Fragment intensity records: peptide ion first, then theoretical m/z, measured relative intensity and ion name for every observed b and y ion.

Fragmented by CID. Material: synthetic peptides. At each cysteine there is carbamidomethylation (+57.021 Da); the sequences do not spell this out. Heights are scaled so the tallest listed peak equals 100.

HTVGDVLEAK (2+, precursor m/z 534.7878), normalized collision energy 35
218.150 41 y2
239.114 50 b2
305.153 2 b6(2+)
338.182 5 b3
347.193 6 y3
361.695 2 b7(2+)
366.200 2 y7(2+)
395.204 3 b4
415.735 2 y8(2+)
426.217 8 b8(2+)
460.277 6 y4
461.735 7 b9(2+)
466.258 3 y9(2+)
510.231 30 b5
559.345 40 y5
609.299 9 b6
674.372 5 y6
722.383 8 b7
731.393 28 y7
830.462 100 y8
851.426 47 b8
922.463 17 b9
931.509 48 y9

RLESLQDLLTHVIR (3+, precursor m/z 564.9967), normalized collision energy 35
175.119 4 y1
243.637 2 b4(2+)
262.669 14 y4(2+)
270.192 2 b2
288.203 9 y2
300.179 1 b5(2+)
313.193 18 y5(2+)
364.208 4 b6(2+)
369.735 10 y6(2+)
387.271 24 y3
399.235 10 b3
421.722 12 b7(2+)
426.277 23 y7(2+)
478.264 11 b8(2+)
483.790 4 y8(2+)
486.267 10 b4
524.330 49 y4
534.806 6 b9(2+)
547.819 4 y9(2+)
585.330 8 b10(2+)
599.351 26 b5
625.378 100 y5
647.878 3 y11(2+)
653.859 12 b11(2+)
703.394 17 b12(2+)
712.399 1 y12(2+)
727.410 10 b6
738.462 51 y6
759.936 15 b13(2+)
768.941 4 y13(2+)
842.437 79 b7
851.546 7 y7
955.521 30 b8
966.573 11 y8
1068.605 10 b9
1094.632 1 y9
1169.652 5 b10

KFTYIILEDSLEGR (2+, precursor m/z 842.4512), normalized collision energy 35
276.171 7 b2
361.183 7 y3
377.218 5 b3
403.188 2 y7(2+)
440.271 5 b7(2+)
459.730 1 y8(2+)
474.267 8 y4
516.272 5 y9(2+)
540.282 14 b4
561.299 52 y5
562.305 18 b9(2+)
572.814 5 y10(2+)
605.821 6 b10(2+)
653.366 36 b5
654.346 18 y11(2+)
662.363 2 b11(2+)
676.326 48 y6
704.870 9 y12(2+)
726.885 4 b12(2+)
755.395 6 b13(2+)
766.450 45 b6
778.404 23 y13(2+)
805.369 76 y7
879.534 25 b7
918.453 81 y8
1008.576 25 b8
1031.537 100 y9
1123.603 22 b9
1144.621 39 y10
1210.635 4 b10
1307.684 23 y11
1323.719 5 b11
1408.732 28 y12
1452.762 17 b12
1509.784 2 b13
1555.800 21 y13

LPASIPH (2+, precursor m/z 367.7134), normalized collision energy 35
156.077 2 y1
211.144 7 b2
253.130 5 y2
282.181 2 b3
311.171 100 y6(2+)
453.246 5 y4
524.283 21 y5
621.336 7 y6

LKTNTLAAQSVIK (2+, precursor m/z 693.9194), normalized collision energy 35
242.186 15 b2
260.197 6 y2
323.200 2 y6(2+)
343.234 7 b3
359.265 4 y3
371.727 2 b7(2+)
407.245 23 b8(2+)
415.261 3 y8(2+)
446.297 13 y4
457.277 8 b4
471.274 2 b9(2+)
514.790 4 b10(2+)
558.325 7 b5
564.325 9 b11(2+)
573.330 2 y11(2+)
574.356 12 y5
620.867 10 b12(2+)
637.377 38 y12(2+)
645.393 35 y6
671.409 45 b6
716.430 59 y7
742.446 16 b7
813.483 14 b8
829.514 34 y8
930.562 38 y9
941.541 10 b9
1028.573 7 b10
1044.605 32 y10
1127.642 36 b11
1145.652 100 y11
1240.726 21 b12

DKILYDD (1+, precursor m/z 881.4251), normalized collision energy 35
357.213 20 b3
412.135 6 y3
470.297 51 b4
525.219 12 y4
633.361 98 b5
638.303 20 y5
748.388 100 b6
766.398 21 y6

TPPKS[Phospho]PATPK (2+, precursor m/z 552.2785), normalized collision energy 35
199.108 17 b2
244.166 21 y2
296.160 10 b3
340.654 4 y6(2+)
345.213 10 y3
380.175 3 b7(2+)
404.702 10 y7(2+)
416.250 13 y4
424.255 9 b4
430.699 16 b8(2+)
453.228 100 y8(2+)
479.226 15 b9(2+)
501.755 50 y9(2+)
513.303 47 y5
591.254 6 b5
680.302 14 y6
759.344 3 b7
808.396 7 y7
860.391 30 b8
905.449 63 y8
957.444 2 b9

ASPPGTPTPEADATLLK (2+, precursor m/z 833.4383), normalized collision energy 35
511.251 3 b6
754.404 100 y15(2+)
957.525 1 y9
1155.626 7 y11
1410.747 1 y14

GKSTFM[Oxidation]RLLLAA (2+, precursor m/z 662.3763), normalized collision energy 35
273.156 2 b3
274.176 4 y3
374.203 1 b4
387.260 3 y4
412.708 2 b7(2+)
469.250 4 b8(2+)
475.778 2 y8(2+)
500.344 9 y5
521.272 3 b5
526.302 29 y9(2+)
582.334 78 b10(2+)
617.852 100 b11(2+)
633.866 20 y11(2+)
656.445 3 y6
803.481 3 y7
824.408 22 b7
937.492 11 b8
950.549 4 y8
1050.576 17 b9
1051.597 11 y9
1138.629 11 y10
1163.661 1 b10